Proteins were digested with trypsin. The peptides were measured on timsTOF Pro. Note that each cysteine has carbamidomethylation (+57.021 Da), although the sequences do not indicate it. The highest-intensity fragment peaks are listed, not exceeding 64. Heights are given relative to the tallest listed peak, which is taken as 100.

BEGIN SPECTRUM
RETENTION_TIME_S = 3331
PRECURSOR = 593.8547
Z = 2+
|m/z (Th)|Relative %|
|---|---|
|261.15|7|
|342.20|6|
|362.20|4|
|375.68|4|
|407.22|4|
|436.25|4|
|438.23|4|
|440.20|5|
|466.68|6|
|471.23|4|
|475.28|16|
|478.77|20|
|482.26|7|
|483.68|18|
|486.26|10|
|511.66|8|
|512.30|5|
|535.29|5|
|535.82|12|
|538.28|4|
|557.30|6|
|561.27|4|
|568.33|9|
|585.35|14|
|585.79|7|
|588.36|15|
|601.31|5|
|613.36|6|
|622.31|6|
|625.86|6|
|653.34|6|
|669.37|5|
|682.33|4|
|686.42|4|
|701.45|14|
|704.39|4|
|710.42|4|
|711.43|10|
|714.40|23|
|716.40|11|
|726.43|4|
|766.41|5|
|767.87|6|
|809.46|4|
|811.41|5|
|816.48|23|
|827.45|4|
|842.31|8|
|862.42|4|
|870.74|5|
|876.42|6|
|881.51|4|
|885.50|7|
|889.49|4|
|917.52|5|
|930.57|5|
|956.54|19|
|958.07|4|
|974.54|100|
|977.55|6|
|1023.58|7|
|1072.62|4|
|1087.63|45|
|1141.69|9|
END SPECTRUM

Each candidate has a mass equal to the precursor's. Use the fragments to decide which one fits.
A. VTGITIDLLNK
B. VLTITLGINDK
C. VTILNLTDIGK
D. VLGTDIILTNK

D, peptide VLGTDIILTNK.

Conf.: 99%
Assigned peaks: 362.20 y3, 475.28 y4, 478.77 y9-H2O 2+, 486.26 b5, 588.36 y5, 701.45 y6, 816.48 y7, 917.52 y8, 956.54 y9-H2O, 974.54 y9, 1087.63 y10